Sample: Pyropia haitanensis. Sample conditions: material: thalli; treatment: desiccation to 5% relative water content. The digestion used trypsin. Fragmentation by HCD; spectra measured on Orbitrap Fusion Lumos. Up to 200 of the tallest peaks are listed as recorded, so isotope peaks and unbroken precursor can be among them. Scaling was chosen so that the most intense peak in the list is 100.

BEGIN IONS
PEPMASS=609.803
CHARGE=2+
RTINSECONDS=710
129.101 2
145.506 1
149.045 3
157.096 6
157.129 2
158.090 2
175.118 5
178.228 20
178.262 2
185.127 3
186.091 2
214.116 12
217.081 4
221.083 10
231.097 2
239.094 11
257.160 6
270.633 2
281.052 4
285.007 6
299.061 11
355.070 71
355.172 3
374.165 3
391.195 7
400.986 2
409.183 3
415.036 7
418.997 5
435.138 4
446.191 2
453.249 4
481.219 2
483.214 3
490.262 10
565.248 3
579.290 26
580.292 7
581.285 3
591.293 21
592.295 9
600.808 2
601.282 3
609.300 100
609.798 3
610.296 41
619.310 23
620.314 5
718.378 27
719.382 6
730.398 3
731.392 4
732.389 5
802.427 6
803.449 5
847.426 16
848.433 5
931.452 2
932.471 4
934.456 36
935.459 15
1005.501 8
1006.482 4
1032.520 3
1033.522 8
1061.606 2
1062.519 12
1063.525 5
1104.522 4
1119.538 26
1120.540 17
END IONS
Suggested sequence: VGGASEVEVSER (confident, 99%)
Mods: none
Molecular formula: C49H83N15O21
Calculated mass: 1217.5888 Da
Matched intensity: 37%
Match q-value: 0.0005
Protein match: Uncharacterized protein (I4F81_002477, A0ACC3BPP5)
Explained peaks: a2 at 129.101, b2 at 157.096, y1-NH3 at 158.090, y1 at 175.118, b3 at 214.116, SE internal at 217.081, y3-NH3 at 374.165, y3 at 391.195, b6-H2O at 483.214, y4 at 490.262, parent-H2O^2+ at 600.808, parent-NH3^2+ at 601.282, y5 at 619.310, y5 iso1 at 620.314, y6 at 718.378, y6 iso1 at 719.382, y7 at 847.426, y7 iso1 at 848.433, y8 at 934.456, y8 iso1 at 935.459, y9 at 1005.501, y10 at 1062.519, y10 iso1 at 1063.525, y11 at 1119.538, y11 iso1 at 1120.540